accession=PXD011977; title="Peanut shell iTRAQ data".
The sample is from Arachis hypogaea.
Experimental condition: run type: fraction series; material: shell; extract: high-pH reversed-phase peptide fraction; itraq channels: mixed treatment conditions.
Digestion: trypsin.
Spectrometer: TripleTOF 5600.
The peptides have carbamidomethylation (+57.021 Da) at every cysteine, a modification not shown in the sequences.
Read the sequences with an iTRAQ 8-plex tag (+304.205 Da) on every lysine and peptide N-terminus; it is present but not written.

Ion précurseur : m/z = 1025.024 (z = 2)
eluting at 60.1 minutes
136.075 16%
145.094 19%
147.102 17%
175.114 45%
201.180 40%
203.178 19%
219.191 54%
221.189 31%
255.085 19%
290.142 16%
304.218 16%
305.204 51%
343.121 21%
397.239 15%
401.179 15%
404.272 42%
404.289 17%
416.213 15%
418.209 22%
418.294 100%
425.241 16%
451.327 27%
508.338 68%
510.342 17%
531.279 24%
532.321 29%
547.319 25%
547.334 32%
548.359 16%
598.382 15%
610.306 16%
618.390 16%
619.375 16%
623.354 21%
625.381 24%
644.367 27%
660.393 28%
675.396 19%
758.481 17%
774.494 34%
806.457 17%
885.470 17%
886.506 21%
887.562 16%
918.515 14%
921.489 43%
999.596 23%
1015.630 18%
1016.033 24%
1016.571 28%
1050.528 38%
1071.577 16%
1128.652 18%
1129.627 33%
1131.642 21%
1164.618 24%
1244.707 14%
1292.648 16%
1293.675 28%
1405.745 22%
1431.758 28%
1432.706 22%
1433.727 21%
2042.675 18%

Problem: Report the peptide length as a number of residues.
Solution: It contains 15 residues.

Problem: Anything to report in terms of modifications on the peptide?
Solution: No, none.

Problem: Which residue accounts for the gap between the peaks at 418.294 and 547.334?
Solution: The gap comes to 129.040. The residue that fits is glutamate (E), residue mass 129.043.

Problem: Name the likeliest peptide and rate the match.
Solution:
1. LEAGMDELELIIQDR - 0.99

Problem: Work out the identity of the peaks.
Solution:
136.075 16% [?]
145.094 19% [?]
147.102 17% [?]
175.114 45% [?]
201.180 40% [?]
203.178 19% [?]
219.191 54% [?]
221.189 31% [?]
255.085 19% [?]
290.142 16% [y2]
304.218 16% [?]
305.204 51% [?]
343.121 21% [?]
397.239 15% [?]
401.179 15% [y3-NH3]
404.272 42% [?]
404.289 17% [?]
416.213 15% [?]
418.209 22% [y3]
418.294 100% [b1]
425.241 16% [?]
451.327 27% [?]
508.338 68% [?]
510.342 17% [?]
531.279 24% [y4]
532.321 29% [?]
547.319 25% [?]
547.334 32% [b2]
548.359 16% [?]
598.382 15% [?]
610.306 16% [?]
618.390 16% [?]
619.375 16% [?]
623.354 21% [?]
625.381 24% [?]
644.367 27% [y5]
660.393 28% [?]
675.396 19% [b4]
758.481 17% [?]
774.494 34% [?]
806.457 17% [?]
885.470 17% [?]
886.506 21% [y7]
887.562 16% [?]
918.515 14% [?]
921.489 43% [?]
999.596 23% [y8]
1015.630 18% [?]
1016.033 24% [precursor-H2O(2+)]
1016.571 28% [?]
1050.528 38% [b7]
1071.577 16% [?]
1128.652 18% [?]
1129.627 33% [?]
1131.642 21% [?]
1164.618 24% [?]
1244.707 14% [?]
1292.648 16% [b9]
1293.675 28% [?]
1405.745 22% [b10]
1431.758 28% [?]
1432.706 22% [?]
1433.727 21% [?]
2042.675 18% [?]

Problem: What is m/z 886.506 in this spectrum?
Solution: What appears at m/z 886.506 is y7, namely the last 7 residues (ELIIQDR), charge 1+.